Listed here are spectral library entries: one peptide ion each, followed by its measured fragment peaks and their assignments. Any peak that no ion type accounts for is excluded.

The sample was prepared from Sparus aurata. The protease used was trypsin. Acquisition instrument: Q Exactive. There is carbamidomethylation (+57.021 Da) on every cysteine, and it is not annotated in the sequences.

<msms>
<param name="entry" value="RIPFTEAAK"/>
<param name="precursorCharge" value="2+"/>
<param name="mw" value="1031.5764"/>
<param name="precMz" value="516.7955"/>
<masses>74.060 84.045 84.081 86.097 101.107 102.055 112.087 120.080 129.102 130.086 147.112 200.138 201.122 218.149 270.191 289.185 363.697 508.285 514.310 615.355 716.406 744.399 787.440 815.435 858.482 886.473</masses>
<heights>7.43 16.77 29.81 100.00 2.37 16.87 2.73 13.13 39.87 20.47 39.87 3.56 3.61 8.60 3.16 5.68 4.34 1.96 2.27 2.47 2.30 10.59 2.98 5.91 4.76 5.48</heights>
<annotation>"immonium T" "immonium E-H2O" "immonium K-NH3" "immonium L/I" "immonium K" "immonium E" "immonium R-NH3" "immonium F" "y1-H2O" "y1-NH3" "y1" "y2-H2O" "y2-NH3" "y2" "b2" "y3" "b6-H2O 2+" "prec-NH3 2+" "b4" "b5" "a6" "b6" "a7" "b7" "a8" "b8"</annotation>
</msms>
Confidence: very high